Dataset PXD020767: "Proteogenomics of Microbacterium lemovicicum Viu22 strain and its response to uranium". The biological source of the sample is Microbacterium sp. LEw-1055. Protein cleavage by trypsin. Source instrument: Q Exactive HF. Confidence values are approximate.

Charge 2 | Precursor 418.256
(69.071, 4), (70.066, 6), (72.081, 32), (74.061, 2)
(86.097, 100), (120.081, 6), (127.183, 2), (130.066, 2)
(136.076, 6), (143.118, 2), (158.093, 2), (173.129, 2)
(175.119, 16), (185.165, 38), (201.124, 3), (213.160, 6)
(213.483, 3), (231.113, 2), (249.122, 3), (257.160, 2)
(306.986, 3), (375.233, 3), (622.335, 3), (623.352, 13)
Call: IVTFTVR (prob. 0.65)
Labelled peaks: 175.119 (y1); 375.233 (y3); 623.352 (y5); 213.160 (b2); 158.093 (y1-NH3); 257.160 (y2-NH3); 185.165 (a2); 173.129 (int VT-CO); 201.124 (int VT); 231.113 (int TF-H2O); 249.122 (int TF); 72.081 (imm(V)); 74.061 (imm(T)); 86.097 (imm(L/I)); 120.081 (imm(F))